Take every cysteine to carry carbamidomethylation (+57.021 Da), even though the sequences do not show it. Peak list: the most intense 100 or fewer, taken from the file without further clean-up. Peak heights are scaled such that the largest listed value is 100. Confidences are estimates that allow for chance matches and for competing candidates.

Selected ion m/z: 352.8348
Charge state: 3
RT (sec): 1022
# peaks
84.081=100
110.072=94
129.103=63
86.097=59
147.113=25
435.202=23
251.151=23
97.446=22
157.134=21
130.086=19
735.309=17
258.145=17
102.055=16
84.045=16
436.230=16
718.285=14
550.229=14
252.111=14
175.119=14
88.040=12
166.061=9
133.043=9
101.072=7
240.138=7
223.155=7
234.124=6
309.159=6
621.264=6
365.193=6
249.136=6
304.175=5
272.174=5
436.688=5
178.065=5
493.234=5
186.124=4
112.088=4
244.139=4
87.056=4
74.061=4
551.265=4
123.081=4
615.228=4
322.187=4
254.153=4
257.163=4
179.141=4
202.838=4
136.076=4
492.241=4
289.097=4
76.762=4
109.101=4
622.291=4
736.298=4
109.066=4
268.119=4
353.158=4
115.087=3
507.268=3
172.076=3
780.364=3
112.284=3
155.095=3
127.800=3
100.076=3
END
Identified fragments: 147.113 = y1 +K, 74.061 = y1++, 435.202 = y3 +CQ, 550.229 = y4 +D, 621.264 = y5 +A, 735.309 = y6 +N, 436.688 = y7++ +H, 493.234 = y8++ +L, 322.187 = b3 +ALH, 436.230 = b4 +N, 507.268 = b5 +A, 622.291 = b6 +D, 129.103 = y1-H2O, 130.086 = y1-NH3, 257.163 = y2-H2O, 258.145 = y2-NH3, 718.285 = y6-NH3, 304.175 = b3-H2O, 157.134 = a2, 223.155 = internal LH-CO, 251.151 = internal LH, 252.111 = internal HN, 289.097 = internal CQ, 365.193 = internal LHN, 84.045 = imm(Q-NH3), 84.081 = imm(K-NH3), 86.097 = imm(L/I), 87.056 = imm(N), 88.040 = imm(D), 101.072 = imm(Q), 110.072 = imm(H), 133.043 = imm(C(cam))
Rank 1: ALHNADCQK
Certainty: high
Molecular formula: C42H69N15O15S
Monoisotopic mass: 1055.4818 Da
Explained intensity: 77%
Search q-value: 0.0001

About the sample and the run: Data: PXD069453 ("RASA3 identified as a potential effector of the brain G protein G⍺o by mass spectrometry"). The specimen is from Mus musculus. Sample conditions: material: whole brain lysate immunoprecipitate; treatment: control IgG IP; extract: gel plug in-gel tryptic digest. Digestion protease: trypsin. The spectra come from Q Exactive Plus, and fragmentation was by HCD.